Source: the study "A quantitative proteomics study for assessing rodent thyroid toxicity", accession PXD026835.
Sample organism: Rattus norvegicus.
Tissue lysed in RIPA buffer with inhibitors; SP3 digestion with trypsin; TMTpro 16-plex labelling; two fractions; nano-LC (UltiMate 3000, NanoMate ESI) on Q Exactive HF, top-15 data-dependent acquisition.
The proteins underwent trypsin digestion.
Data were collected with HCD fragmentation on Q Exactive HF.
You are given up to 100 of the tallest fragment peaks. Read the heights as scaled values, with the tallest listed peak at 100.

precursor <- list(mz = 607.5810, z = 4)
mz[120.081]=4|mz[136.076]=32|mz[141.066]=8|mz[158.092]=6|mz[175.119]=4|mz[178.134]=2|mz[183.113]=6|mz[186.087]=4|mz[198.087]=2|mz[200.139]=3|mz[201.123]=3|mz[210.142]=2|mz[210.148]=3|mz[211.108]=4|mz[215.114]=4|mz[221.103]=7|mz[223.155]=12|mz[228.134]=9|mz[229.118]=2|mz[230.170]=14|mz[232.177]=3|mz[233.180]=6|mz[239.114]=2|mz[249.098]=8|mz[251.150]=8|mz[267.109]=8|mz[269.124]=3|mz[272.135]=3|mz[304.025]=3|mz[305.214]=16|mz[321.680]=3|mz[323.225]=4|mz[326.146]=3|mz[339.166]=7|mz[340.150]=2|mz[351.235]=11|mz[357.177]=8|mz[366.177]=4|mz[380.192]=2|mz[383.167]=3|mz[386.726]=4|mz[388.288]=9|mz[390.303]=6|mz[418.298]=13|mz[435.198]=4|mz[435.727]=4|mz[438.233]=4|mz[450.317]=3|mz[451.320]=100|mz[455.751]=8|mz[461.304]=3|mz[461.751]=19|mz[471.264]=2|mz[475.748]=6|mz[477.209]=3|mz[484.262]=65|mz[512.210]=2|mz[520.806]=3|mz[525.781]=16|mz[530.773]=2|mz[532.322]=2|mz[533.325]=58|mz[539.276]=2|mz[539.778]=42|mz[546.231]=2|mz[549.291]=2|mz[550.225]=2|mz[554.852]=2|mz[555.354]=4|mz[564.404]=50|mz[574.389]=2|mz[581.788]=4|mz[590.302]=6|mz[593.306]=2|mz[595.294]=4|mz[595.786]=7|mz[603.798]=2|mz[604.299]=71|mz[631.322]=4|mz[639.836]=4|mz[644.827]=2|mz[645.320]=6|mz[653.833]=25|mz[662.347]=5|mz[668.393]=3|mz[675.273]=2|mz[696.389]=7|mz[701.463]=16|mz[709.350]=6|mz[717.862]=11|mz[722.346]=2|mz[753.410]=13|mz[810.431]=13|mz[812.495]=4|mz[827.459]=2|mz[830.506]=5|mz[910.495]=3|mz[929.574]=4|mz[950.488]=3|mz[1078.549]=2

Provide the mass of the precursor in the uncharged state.
Neutral mass: 2426.295 Da; formula: (m/z − 1.00728) × 4.

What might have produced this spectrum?
#1 (tmtpro)-LDYGGM(ox)GQEVQVEHIK(tmtpro)	0.90

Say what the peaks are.
y1	451.320
b2	533.325
y2	564.404
immonium Y	136.076
cleaved tag	305.214
y3	701.463
b5	810.431
b4	753.410
b1	418.298
y3 2+	351.235
int QEV	357.177
b3	696.389
int QEV-H2O	339.166
a1	390.303
y4	830.506
int VEH	366.177
y4-H2O	812.495
y5	929.574
b7-CH4SO	950.488
y6-NH3 2+	520.806
a3	668.393
b8-CH4SO	1078.549
int EHI	380.192